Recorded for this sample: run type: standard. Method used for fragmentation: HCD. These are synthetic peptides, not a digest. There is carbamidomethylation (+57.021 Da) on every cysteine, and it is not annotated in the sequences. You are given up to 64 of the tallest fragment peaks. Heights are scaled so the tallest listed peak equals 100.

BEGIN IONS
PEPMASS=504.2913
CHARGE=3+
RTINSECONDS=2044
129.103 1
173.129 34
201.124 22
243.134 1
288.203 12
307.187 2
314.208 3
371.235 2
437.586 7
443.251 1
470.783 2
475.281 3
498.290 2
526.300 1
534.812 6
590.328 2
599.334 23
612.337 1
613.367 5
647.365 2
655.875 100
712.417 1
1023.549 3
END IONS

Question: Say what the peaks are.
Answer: {"173.129": "a2", "201.124": "b2", "243.134": "int. LE", "288.203": "y2", "307.187": "y5^2+", "314.208": "b3", "371.235": "y6^2+", "437.586": "y11^3+", "443.251": "b4", "470.783": "y8^2+", "475.281": "y12^3+", "498.290": "parent-H2O^3+", "526.300": "y9-NH3^2+", "534.812": "y9^2+", "590.328": "y10-H2O^2+", "599.334": "y10^2+", "612.337": "b11^2+", "613.367": "y5", "647.365": "y11-NH3^2+", "655.875": "y11^2+", "712.417": "y12^2+"}

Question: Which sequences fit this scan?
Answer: SLLEQAQKPIDIR
P(correct): 0.99